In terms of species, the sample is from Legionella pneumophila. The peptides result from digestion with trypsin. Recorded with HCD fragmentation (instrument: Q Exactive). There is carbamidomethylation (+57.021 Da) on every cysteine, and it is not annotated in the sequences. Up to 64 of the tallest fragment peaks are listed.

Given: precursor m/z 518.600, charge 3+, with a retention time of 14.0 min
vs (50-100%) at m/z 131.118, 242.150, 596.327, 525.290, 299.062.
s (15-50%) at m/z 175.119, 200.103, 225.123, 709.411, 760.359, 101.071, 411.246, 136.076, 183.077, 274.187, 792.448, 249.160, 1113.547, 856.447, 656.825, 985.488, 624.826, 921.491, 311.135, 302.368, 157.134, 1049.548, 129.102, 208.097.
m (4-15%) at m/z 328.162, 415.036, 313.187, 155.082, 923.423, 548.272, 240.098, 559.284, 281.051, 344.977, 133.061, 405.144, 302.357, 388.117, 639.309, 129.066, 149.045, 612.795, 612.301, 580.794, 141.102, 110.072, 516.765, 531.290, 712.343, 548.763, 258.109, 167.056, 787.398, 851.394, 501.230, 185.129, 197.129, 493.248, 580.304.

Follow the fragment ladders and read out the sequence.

The precursor, m/z 518.600 with charge state 3+, has neutral mass 1552.778 Da.

y series, C-terminal end first, starting from the mass of water plus a proton (19.018):
y1 175.119: +156.101 = R
y2 274.187: +99.068 = V
y3 411.246: +137.059 = H
y4 525.290: +114.044 = N
y5 596.327: +71.037 = A
y6 709.411: +113.084 = L/I
y7 856.447: +147.036 = M(+15.99)
y8 985.488: +129.041 = E
y9 1113.547: +128.059 = Q
MH+ - last y ion: 440.24 = unidentified residues

b series | from N-terminus | start H+ (1.007):
b2 242.150: +241.143 = a gap that could be L/I + Q
b3 313.187: +71.037 = A

Between the cleavages of b 313.187 and y 1113.547, by the precursor mass: 128.06 = Q

Putting the steps together: [241.143 Da]AQQEM(ox)LANHVR. This is not a full sequence. Leu and Ile weigh the same, so both are written L.

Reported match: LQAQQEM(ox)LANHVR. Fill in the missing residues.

Gap 241.143 -> LQ (241.143)
Its calculated mass is 1552.778 Da, and the precursor gives 1552.778.

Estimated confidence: 0.99
Peaks accounted for: immonium Q (101.071); immonium H (110.072); internal LA-CO (157.134); y1 (175.119); internal LA (185.129); internal QA (200.103); b2-NH3 (225.123); internal QE-H2O (240.098); b2 (242.150); internal QE (258.109); y2 (274.187); b3 (313.187); internal QAQ (328.162); internal QEM(ox) (405.144); y3 (411.246); y8++ (493.248); y4 (525.290); y9-H2O++ (548.272); y9-NH3++ (548.763); y5 (596.327); y10-H2O++ (612.301); y10-NH3++ (612.795); y11-CH4SO++ (624.826); y11++ (656.825); y6 (709.411); y12-NH3++ (712.343); y7-CH4SO (792.448); y7 (856.447); y8-CH4SO (921.491); y8 (985.488); y9-CH4SO (1049.548); y9 (1113.547)